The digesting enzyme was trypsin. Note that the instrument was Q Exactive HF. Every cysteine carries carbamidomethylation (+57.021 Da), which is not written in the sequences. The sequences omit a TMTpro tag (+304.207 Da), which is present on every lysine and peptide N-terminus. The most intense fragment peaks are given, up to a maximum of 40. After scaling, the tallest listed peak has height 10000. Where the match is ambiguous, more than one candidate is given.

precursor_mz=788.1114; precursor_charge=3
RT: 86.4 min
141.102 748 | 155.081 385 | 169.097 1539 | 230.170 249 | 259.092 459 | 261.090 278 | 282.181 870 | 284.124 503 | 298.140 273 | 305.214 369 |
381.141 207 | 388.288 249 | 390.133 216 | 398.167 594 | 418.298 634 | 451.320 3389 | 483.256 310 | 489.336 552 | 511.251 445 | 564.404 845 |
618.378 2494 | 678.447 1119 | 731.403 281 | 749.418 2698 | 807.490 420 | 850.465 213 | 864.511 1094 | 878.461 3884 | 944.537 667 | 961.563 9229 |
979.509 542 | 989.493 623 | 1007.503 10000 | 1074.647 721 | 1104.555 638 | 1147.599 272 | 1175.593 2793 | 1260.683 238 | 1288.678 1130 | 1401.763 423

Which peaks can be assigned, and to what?
451.320 (y1) | 564.404 (y2) | 678.447 (y3) | 807.490 (y4) | 864.511 (y5) | 961.563 (y6) | 1074.647 (y7) | 418.298 (b1) | 489.336 (b2) | 618.378 (b3) | 749.418 (b4) | 878.461 (b5) | 1007.503 (b6) | 1104.555 (b7) | 1175.593 (b8) | 1288.678 (b9) | 1401.763 (b10) | 944.537 (y6-NH3) | 731.403 (b4-H2O) | 989.493 (b6-H2O) | 850.465 (a5) | 979.509 (a6) | 1147.599 (a8) | 1260.683 (a9) | 141.102 (internal PA-CO) | 155.081 (internal PG) | 169.097 (internal PA) | 259.092 (internal EE) | 261.090 (internal EM) | 282.181 (internal PAL) | 284.124 (internal PGE) | 298.140 (internal EPA) | 390.133 (internal EME) | 398.167 (internal PGEN) | 511.251 (internal PGENI) | 305.214 (tag ion)

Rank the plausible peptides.
- LAEMEEPALLPGENIK - 99%

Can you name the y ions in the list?
y1, y2, y3, y4, y5, y6 and y7.